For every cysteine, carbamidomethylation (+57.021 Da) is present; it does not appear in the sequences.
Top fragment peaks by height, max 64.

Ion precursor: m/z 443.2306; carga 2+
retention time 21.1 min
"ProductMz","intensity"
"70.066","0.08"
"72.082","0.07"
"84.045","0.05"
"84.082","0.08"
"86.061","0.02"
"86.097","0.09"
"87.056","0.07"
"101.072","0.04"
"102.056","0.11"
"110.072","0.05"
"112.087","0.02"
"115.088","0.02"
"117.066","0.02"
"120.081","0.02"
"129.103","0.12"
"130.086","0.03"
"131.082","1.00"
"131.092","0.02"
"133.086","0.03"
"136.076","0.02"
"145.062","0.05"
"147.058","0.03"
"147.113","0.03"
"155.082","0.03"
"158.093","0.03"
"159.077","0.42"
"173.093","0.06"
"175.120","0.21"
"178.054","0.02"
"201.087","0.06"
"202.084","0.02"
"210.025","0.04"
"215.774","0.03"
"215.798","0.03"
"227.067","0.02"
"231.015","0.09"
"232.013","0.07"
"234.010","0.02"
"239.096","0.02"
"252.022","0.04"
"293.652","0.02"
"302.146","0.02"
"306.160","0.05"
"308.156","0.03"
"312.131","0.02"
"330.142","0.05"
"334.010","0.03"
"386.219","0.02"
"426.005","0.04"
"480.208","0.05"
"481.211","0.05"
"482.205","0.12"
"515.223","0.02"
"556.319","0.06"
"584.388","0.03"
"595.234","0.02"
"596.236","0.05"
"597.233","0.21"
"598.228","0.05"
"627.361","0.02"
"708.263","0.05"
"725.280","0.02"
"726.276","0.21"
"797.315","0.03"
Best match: SGGGAIGGGPR - 0.99
Modified residues: none
Calculated mass: 884.4464 Da
Intensity explained: 16%
Bonds covered: 6 of 10
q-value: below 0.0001
Source protein: Soluble NSF Attachment Protein (SNAP) Receptor (SNARE) (SNR17, D8LHK7)
Protein positions: 115-125
Order not fixed by the main ion series: S1-G2, I6-G7, G8-P10
Ion assignments: 70.066 -> imm P | 86.097 -> imm L/I | 112.087 -> imm R-NH3 | 117.066 -> a2 | 145.062 -> b2 | 158.093 -> y1-NH3 | 175.120 -> y1 | 202.084 -> b3 | 302.146 -> a5 | 312.131 -> b5-H2O | 330.142 -> b5 | 386.219 -> y4 | 556.319 -> y6 | 627.361 -> y7

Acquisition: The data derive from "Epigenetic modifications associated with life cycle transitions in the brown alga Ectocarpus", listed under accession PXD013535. The material is from Ectocarpus siliculosus. Experimental condition: strain: Ec32; material: histones from isolated nuclei; extract: acid-extracted histones, SDS-PAGE gel band, protease digest. Cleaved with trypsin. Instrument: Q Exactive HF-X (fragmentation by HCD).